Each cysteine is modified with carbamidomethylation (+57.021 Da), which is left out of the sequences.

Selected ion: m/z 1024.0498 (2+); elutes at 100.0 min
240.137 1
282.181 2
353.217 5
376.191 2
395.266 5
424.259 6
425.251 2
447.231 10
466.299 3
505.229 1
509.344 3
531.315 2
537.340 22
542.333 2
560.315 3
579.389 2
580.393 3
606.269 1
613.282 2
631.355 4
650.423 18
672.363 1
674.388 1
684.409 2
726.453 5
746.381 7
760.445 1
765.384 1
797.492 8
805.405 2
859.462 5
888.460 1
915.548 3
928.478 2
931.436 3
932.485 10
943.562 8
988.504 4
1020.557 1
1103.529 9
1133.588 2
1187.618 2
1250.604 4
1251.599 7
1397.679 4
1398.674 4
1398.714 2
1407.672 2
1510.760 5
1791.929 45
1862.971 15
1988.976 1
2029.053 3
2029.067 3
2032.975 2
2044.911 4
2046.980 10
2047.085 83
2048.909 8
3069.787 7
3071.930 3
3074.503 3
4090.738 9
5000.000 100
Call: LAAPAIIFFDEIDAIANSR [99%]
Theoretical neutral mass: 2046.0786 Da
Backbone bonds with an ion: 15 of 18
Neutral mass: 2046.085 Da
Order not fixed by the main ion series: L1-A2, N17-R19
Marked peaks:
2047.085: precursor
1791.929: y16
537.340: b6
650.423: b7
1862.971: y17
447.231: y4
1103.529: y10
797.492: b8
746.381: y7
424.259: b5
395.266: int(PAII)
859.462: y8
1510.760: y13
353.217: b4
1398.674: y12+i
631.355: y6
1250.604: y11
1397.679: y12
988.504: y9
509.344: a6
560.315: y5
282.181: int(PAI)
542.333: int(PAIIF)
1398.714: b13-H2O
376.191: y3
505.229: int(FDEI)

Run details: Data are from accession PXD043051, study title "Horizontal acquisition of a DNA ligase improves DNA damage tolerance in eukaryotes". Species of origin: Adineta vaga. Sample details: material: whole animal soluble protein extract. Protein cleavage by trypsin. Tandem mass spectra were obtained on timsTOF Pro.